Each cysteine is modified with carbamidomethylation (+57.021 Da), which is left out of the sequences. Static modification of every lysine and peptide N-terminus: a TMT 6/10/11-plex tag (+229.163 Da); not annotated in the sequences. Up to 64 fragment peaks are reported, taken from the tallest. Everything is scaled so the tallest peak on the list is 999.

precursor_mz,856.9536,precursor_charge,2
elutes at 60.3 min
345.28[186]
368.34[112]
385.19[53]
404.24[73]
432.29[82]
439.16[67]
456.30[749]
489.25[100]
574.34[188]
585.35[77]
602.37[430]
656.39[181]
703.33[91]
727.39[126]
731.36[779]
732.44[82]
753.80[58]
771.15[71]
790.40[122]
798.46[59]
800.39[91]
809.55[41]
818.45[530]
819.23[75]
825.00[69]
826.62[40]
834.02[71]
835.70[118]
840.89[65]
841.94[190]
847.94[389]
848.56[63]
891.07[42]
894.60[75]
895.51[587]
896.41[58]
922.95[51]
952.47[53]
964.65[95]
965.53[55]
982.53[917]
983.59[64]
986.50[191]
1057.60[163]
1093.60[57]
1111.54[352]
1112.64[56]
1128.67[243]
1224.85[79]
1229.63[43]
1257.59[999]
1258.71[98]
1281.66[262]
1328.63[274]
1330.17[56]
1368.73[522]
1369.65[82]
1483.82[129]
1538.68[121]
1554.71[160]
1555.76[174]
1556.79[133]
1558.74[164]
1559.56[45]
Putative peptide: DSGLESPAAAEAPLR
Match probability: 0.99
PTMs: only the fixed ones
Chemical formula: C70[13C]4H122N19[15N]O26
Mass error: -1.0 ppm
Intensity explained: 80%
Backbone bonds with an ion: 13 of 14
From protein: Ubiquitin carboxyl-terminal hydrolase MINDY-2 (MINDY2, Q8NBR6)
Protein positions: 89-103
Measured neutral mass: 1711.893 Da
Identified fragments:
345.28[186] = b1
368.34[112] = n/a
385.19[53] = y3
404.24[73] = a2
432.29[82] = b2
439.16[67] = n/a
456.30[749] = y4
489.25[100] = b3
574.34[188] = a4
585.35[77] = y5
602.37[430] = b4
656.39[181] = y6
703.33[91] = a5
727.39[126] = y7
731.36[779] = b5
732.44[82] = b5 M+1
753.80[58] = n/a
771.15[71] = n/a
790.40[122] = a6
798.46[59] = y8
800.39[91] = b6-H2O
809.55[41] = n/a
818.45[530] = b6
819.23[75] = n/a
825.00[69] = n/a
826.62[40] = n/a
834.02[71] = n/a
835.70[118] = n/a
840.89[65] = n/a
841.94[190] = n/a
847.94[389] = precursor-H2O²⁺
848.56[63] = n/a
891.07[42] = n/a
894.60[75] = n/a
895.51[587] = y9
896.41[58] = y9 M+1
922.95[51] = n/a
952.47[53] = n/a
964.65[95] = n/a
965.53[55] = n/a
982.53[917] = y10
983.59[64] = y10 M+1
986.50[191] = b8
1057.60[163] = b9
1093.60[57] = y11-H2O
1111.54[352] = y11
1112.64[56] = y11 M+1
1128.67[243] = b10
1224.85[79] = n/a
1229.63[43] = a11
1257.59[999] = b11
1258.71[98] = b11 M+1
1281.66[262] = y13
1328.63[274] = b12
1330.17[56] = n/a
1368.73[522] = y14
1369.65[82] = y14 M+1
1483.82[129] = n/a
1538.68[121] = b14
1554.71[160] = n/a
1555.76[174] = n/a
1556.79[133] = n/a
1558.74[164] = n/a
1559.56[45] = n/a

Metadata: Taxon: Homo sapiens. The proteins had been digested by trypsin. MS2 spectra: CID, acquired on Orbitrap Fusion Lumos. MS2 resolution: low (0.5 m/z tolerance).